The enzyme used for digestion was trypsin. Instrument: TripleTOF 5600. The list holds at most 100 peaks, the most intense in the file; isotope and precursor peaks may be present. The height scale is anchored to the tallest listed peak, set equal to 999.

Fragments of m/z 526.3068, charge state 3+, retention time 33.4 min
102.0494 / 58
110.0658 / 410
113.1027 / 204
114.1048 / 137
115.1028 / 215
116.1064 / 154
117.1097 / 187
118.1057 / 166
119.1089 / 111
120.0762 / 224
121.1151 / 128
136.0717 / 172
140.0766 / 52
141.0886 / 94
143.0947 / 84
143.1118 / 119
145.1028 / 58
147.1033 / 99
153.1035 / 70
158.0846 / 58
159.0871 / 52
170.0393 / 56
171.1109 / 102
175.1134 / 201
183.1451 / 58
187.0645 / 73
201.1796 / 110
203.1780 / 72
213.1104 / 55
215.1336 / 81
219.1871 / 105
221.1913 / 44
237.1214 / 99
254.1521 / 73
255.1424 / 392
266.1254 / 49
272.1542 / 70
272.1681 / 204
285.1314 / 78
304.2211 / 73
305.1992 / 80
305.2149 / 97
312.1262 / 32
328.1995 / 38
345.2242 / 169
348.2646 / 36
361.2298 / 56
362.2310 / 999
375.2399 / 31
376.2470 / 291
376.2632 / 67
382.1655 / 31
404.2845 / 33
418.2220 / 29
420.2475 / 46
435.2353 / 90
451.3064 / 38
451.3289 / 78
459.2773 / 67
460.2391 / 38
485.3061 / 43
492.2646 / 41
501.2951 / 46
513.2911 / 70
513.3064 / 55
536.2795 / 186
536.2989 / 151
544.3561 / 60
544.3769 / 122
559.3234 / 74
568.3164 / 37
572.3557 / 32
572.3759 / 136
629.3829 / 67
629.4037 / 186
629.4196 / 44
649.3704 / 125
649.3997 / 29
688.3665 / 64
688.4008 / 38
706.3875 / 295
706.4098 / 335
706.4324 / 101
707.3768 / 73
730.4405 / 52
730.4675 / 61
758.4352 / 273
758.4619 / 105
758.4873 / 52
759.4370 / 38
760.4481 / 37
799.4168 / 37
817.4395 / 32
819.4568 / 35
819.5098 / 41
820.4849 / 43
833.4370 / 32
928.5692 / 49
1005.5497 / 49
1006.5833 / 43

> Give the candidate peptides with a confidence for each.
- [iTRAQ8plex]-GPLGELGLTYPR	almost certain

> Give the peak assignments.
113.10 -> reporter, 114.10 -> reporter, 115.10 -> reporter, 116.11 -> reporter, 117.11 -> reporter, 118.11 -> reporter, 119.11 -> reporter, 121.12 -> reporter, 255.14 -> y2-NH3, 272.17 -> y2, 305.21 -> tag ion, 362.23 -> b1, 435.24 -> y3, 459.28 -> b2, 536.28 -> y4, 544.38 -> a3, 572.38 -> b3, 629.38 -> b4, 649.37 -> y5, 688.37 -> y6-H2O, 706.39 -> y6, 730.44 -> a5, 758.44 -> b5, 759.44 -> b5 isotope, 819.46 -> y7, 1005.55 -> y9

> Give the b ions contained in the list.
b1, b2, b3, b4 and b5.

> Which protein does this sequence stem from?
Large ribosomal subunit protein uL6c (Ahy_B02g060422, A0A445AIG8), residues 75 to 86.

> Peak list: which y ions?
y2, y3, y4, y5, y6, y7 and y9.